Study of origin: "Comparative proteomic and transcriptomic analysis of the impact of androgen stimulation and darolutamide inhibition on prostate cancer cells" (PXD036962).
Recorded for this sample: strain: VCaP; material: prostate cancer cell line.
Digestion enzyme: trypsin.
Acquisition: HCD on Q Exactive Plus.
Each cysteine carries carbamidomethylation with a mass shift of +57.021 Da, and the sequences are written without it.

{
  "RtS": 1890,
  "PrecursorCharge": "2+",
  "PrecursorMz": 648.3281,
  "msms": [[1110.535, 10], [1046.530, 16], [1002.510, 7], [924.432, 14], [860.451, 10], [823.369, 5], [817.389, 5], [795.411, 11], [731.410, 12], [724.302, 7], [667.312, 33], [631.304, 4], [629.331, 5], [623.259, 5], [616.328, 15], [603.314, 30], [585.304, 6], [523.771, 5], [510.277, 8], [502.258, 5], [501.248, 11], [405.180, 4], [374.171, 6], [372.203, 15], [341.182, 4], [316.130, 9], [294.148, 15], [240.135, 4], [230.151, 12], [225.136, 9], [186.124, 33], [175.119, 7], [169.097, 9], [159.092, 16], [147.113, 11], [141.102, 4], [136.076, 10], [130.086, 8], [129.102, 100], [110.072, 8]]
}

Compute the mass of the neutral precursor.
1294.642 Da, calculated as (m/z − 1.00728) × 2.

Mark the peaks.
y1-H2O 129.102, y1-NH3 130.086, y1 147.113, Imm-W 159.092, b2-NH3 169.097, b2 186.124, y2-CH4SO 230.151, y2 294.148, b3 372.203, internal-PFE 374.171, y3-H2O 405.180, b4 501.248, y5-CH4SO 603.314, precursor-CH4SO(2+) 616.328, b5 629.331, y5 667.312, y6-CH4SO 731.410, y6 795.411, y7-CH4SO 860.451, y7 924.432, b8 1002.510, y8-CH4SO 1046.530, y8 1110.535

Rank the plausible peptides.
GKWEKPFEM[+15.9949]K (confident, 99%)

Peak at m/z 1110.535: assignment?
The ion y8 gives the peak at m/z 1110.535; it corresponds to the last 8 residues (WEKPFEMK), charge 1+.

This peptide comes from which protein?
Alpha-1-antiproteinase (SERPINA1, P34955, Bos taurus), residues 214 to 223.

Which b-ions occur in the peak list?
b2, b3, b4, b5 and b8.